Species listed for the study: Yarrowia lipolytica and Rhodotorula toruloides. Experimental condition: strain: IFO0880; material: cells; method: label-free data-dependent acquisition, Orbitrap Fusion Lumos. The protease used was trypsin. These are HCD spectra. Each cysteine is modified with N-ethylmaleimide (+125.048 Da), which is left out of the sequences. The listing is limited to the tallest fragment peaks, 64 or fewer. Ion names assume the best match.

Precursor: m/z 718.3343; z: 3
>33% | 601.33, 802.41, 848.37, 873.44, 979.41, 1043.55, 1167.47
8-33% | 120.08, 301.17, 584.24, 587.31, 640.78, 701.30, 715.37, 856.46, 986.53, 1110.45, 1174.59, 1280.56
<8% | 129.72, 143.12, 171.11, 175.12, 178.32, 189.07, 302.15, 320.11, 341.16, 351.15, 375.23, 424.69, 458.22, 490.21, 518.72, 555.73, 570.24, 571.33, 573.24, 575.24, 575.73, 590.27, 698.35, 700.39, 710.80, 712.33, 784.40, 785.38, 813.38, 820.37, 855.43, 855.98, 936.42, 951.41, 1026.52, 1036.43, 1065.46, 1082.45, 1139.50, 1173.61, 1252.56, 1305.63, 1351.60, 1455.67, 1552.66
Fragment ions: 120.08 Imm-F, 143.12 GL-CO internal, 171.11 GL internal, 175.12 y1, 189.07 MG internal, 301.17 y5^2, 302.15 MGL internal, 320.11 MMG internal, 351.15 b5^2, 375.23 y3, 424.69 b6^2, 458.22 b3, 490.21 b7^2, 555.73 b8^2, 573.24 b4, 575.73 b9-NH3^2, 584.24 b9^2, 601.33 y5, 640.78 b10^2, 698.35 y6-NH3, 701.30 b5, 712.33 precursor-H2O^3, 715.37 y6, 784.40 y7-H2O, 785.38 y7-NH3, 802.41 y7, 820.37 a6, 848.37 b6, 855.43 y8-H2O, 873.44 y8, 951.41 a7, 979.41 b7, 986.53 y9, 1026.52 y10-NH3, 1043.55 y10, 1110.45 b8, 1167.47 b9, 1174.59 y11, 1252.56 a10, 1280.56 b10, 1305.63 y12, 1351.60 b11, 1552.66 b13
Best hit: RWDDQFMMGLASNPETVR 99%
Molecular formula: C92H141N27O29S2
Intensity explained: 90%
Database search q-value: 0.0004